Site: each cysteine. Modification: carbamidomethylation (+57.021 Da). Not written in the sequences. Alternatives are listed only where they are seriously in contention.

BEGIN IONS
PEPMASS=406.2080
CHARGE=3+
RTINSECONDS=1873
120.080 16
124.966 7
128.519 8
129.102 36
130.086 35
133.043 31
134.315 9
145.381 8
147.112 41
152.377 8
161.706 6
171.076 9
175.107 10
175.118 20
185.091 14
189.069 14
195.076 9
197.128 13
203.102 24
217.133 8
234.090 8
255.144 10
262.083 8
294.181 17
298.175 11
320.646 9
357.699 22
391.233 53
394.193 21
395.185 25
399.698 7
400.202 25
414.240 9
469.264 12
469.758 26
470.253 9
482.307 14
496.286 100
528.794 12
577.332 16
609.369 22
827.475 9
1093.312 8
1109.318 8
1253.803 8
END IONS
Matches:
1) CTQLHSVPFK | 99%
Elemental formula: C54H85N15O15S
Calculated mass: 1215.6070 Da
Mass error: -4.0 ppm
Matched intensity: 50%
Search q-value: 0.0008
Precursor neutral mass: 1215.602 Da
Order taken from the database: S6-V7
Assigned peaks: 391.233: y3, 147.112: y1, 129.102: y1-H2O, 130.086: y1-NH3, 133.043: a1, 469.758: y8-NH3++, 400.202: prec-H2O+++, 357.699: y6++, 294.181: y2, 577.332: y5, 120.080: F immonium, 197.128: int. VP, 469.264: y8-H2O++, 528.794: y9++, 320.646: b5++, 414.240: y7++, 827.475: y7, 234.090: a2, 262.083: b2

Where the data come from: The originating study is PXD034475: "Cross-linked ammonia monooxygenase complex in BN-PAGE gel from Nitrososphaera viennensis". The sample material stems from Nitrososphaera viennensis EN76. Experimental condition: strain: EN76; material: membrane protein complex (ammonia monooxygenase band); treatment: DSSO cross-linking; medium: freshwater medium with ammonium chloride and pyruvate, continuous culture; extract: DDM membrane extract, BN-PAGE band 7. The peptides come from proteins digested with trypsin. MS/MS on Q Exactive HF, fragmentation by HCD.